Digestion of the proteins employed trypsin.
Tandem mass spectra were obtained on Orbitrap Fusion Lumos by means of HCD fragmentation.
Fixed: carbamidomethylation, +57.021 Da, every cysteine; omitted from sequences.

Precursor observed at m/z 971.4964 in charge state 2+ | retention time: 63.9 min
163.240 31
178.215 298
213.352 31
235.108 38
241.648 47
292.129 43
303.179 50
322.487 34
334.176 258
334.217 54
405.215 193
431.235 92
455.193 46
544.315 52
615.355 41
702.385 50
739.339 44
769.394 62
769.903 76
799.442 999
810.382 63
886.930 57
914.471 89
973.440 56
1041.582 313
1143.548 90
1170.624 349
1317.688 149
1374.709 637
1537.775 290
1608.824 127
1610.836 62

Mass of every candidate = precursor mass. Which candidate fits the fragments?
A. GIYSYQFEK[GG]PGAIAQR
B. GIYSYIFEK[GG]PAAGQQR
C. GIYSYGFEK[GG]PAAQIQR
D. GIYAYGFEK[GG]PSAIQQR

D, namely GIYAYGFEK[GG]PSAIQQR. Matching b and y ions: 4 for A, 4 for B, 5 for C and 16 for D.

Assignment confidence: 0.99
Peaks accounted for:
| m/z | ion |
|---|---|
| 303.179 | y2 |
| 431.235 | y3 |
| 544.315 | y4 |
| 615.355 | y5 |
| 702.385 | y6 |
| 799.442 | y7 |
| 1041.582 | y8 |
| 1170.624 | y9 |
| 1317.688 | y10 |
| 1374.709 | y11 |
| 1537.775 | y12 |
| 769.394 | y12^2+ |
| 1608.824 | y13 |
| 334.176 | b3 |
| 405.215 | b4 |
| 1143.548 | b9 |
| 235.108 | YA internal |
| 292.129 | AYG internal |
| 455.193 | YAYG internal |
| 769.903 | y12^2+ M+1 |